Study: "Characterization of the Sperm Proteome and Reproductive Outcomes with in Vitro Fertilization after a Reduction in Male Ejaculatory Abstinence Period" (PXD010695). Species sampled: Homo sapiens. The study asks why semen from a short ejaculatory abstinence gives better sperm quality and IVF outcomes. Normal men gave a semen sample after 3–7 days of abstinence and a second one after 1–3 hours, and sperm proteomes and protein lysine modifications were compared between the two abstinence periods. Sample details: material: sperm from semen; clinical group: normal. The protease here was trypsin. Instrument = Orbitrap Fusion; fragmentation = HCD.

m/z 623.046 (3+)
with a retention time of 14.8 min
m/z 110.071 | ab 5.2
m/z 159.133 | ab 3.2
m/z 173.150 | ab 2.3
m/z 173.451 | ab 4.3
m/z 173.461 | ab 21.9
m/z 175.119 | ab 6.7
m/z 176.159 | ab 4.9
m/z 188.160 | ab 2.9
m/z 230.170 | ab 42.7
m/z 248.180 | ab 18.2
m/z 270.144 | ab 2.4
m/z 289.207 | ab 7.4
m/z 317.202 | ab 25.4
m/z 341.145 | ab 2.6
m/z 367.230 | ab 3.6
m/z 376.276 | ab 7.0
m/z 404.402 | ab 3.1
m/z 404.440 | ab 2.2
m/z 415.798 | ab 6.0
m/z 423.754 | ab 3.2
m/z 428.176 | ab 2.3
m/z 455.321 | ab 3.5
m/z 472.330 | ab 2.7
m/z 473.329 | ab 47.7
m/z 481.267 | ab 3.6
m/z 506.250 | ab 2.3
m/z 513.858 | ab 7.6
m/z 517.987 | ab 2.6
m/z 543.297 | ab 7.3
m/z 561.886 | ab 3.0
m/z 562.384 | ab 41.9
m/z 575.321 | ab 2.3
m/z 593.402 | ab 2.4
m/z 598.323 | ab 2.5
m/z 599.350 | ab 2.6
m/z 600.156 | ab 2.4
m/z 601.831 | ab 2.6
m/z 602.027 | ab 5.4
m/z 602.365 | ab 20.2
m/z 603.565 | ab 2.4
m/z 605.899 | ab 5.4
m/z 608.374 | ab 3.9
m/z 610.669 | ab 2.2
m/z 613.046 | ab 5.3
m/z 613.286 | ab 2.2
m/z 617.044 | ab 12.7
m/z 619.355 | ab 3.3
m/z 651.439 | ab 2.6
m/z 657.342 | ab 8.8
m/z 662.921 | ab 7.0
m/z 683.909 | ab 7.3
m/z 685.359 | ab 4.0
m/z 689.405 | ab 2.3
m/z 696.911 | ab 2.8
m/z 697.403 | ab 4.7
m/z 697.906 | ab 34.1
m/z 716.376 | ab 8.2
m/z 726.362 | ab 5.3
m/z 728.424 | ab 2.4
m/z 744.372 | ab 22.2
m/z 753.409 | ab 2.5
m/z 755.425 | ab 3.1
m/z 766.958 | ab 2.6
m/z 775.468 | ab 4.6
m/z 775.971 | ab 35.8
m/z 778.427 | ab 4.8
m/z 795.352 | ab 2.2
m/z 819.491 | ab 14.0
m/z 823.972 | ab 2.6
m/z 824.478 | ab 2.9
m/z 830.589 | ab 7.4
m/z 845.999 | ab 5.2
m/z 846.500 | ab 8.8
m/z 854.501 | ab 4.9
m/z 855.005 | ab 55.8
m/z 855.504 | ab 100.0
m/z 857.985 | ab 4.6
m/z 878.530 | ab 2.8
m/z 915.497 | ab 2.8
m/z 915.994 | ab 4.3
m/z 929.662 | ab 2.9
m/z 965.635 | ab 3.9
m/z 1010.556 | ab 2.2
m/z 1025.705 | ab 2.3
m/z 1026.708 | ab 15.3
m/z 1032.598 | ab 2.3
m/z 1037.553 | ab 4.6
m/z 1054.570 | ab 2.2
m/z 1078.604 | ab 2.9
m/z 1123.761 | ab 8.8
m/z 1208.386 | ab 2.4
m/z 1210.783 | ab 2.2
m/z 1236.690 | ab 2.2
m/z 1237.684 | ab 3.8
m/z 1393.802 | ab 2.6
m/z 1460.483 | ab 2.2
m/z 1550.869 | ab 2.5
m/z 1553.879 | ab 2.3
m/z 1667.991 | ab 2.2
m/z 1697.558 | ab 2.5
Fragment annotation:
  376.28 y1
  473.33 y2
  830.59 y3
  415.80 y3++
  929.66 y4
  1026.71 y5
  513.86 y5++
  1123.76 y6
  562.38 y6++
  1210.78 y7
  605.90 y7++
  662.92 y8++
  775.97 y10++
  317.20 b1
  543.30 b3
  657.34 b4
  744.37 b5
  1037.55 b8
  697.91 b9++
  455.32 y2-H2O
  766.96 y10-H2O++
  726.36 b5-H2O
  289.21 a1
  716.38 a5
  617.04 p-H2O+++
  341.15 int. PEN
  428.18 int. PENS
  651.44 int. PPVK[TMT6plex]
  230.17 whole tag
Call: [TMT6plex]-SPENSPPVK[TMT6plex]PK[TMT6plex]
Estimated probability: 99%
Modifications: a TMT 6/10/11-plex tag on the N-terminus, a TMT 6/10/11-plex tag on K9 and a TMT 6/10/11-plex tag on K11 | Chemical formula: C76[13C]12H146N17[15N]3O23 | Bond coverage: 9 of 10 | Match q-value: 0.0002 | Species: Homo sapiens